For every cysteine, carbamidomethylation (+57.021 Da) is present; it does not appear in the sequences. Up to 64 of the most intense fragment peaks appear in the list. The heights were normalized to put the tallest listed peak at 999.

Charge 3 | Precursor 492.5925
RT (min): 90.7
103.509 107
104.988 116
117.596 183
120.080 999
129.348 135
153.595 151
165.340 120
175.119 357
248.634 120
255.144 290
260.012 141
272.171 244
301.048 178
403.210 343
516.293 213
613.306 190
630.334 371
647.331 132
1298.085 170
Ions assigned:
175.119,y1
272.171,y2
403.210,y3
516.293,y4
630.334,y5
255.144,y2-NH3
613.306,y5-NH3
120.080,immonium F
Top hit: QLTADGFLNLMPR - strong
Modified residues: none | Precursor error: -3.1 ppm | Explained intensity: 66% | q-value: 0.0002 | Taxon: Nitrospira moscoviensis | Measured neutral mass: 1474.756 Da | Residues whose order the peaks leave open: Q1-L8

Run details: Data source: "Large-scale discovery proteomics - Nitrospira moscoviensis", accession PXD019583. Derived from Nitrospira moscoviensis. Recorded for this sample: run type: fraction series; strain: M-1; genome: NZ_CP011801.1; material: cells; medium: NOB mineral salts medium with nitrite; setting: membrane bioreactor, steady state; extract: soluble protein fraction, high pH reversed-phase fractionated; fraction: high pH fraction 7. Peptides were generated by digestion with trypsin. For these measurements the instrument was Q Exactive.